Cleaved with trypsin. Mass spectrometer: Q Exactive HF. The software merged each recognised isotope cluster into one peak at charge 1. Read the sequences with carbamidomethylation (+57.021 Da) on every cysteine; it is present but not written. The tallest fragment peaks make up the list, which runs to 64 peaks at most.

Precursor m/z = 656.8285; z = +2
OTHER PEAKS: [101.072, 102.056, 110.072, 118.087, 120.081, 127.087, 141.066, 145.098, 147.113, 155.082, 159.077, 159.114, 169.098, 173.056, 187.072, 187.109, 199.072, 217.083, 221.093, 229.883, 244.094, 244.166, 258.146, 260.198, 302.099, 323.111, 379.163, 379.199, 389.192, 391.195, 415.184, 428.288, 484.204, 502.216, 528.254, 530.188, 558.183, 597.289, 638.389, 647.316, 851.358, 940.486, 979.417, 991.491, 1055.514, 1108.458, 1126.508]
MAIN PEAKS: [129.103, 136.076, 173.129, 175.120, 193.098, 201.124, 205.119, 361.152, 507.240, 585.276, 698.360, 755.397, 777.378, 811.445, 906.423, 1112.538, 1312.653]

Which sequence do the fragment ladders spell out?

The precursor at m/z 656.8285 with charge 2+ has a neutral mass of 1311.642 Da.

The y series is read from the C-terminus and starts from water plus a proton (19.018):
y1 175.120: +156.102 = R
y3 391.195: +216.075 = possibly D + T, or E + S (order not shown)
y4 528.254: +137.059 = H
y5 585.276: +57.022 = G
y6 698.360: +113.084 = L/I
y7 811.445: +113.085 = L/I
y8 940.486: +129.041 = E
y9 1055.514: +115.028 = D
y10 1112.538: +57.024 = G
Final y -> MH+: 200.11 = possibly L/I + S, or T + V (order not shown)

b ions, from the N-terminus, starting at a proton (1.007):
b2 201.124: +200.117 = possibly L/I + S, or T + V (order not shown)
b3 258.146: +57.022 = G
b5 502.216: +244.070 = possibly D + E, or M(+15.99) + P (order not shown)

Partial sequence: [gap 200.117]GDELLGH[gap 216.075]R. L is written for L/I.

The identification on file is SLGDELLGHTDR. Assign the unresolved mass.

Gap 200.117 -> SL (200.116)
Gap 216.075 -> TD (216.075)
Total: 1311.642 Da calculated, 1311.642 Da from the precursor.

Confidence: 99%
Fragment annotation:
* 175.120 = y1
* 391.195 = y3
* 528.254 = y4
* 585.276 = y5
* 698.360 = y6
* 811.445 = y7
* 940.486 = y8
* 1055.514 = y9
* 1112.538 = y10
* 201.124 = b2
* 258.146 = b3
* 502.216 = b5
* 484.204 = b5-H2O
* 597.289 = b6-H2O
* 173.129 = a2
* 1312.653 = precursor
* 173.056 = int GD
* 199.072 = int TD-H2O
* 217.083 = int TD
* 302.099 = int GDE
* 415.184 = int LGDE
* 102.056 = immonium E
* 110.072 = immonium H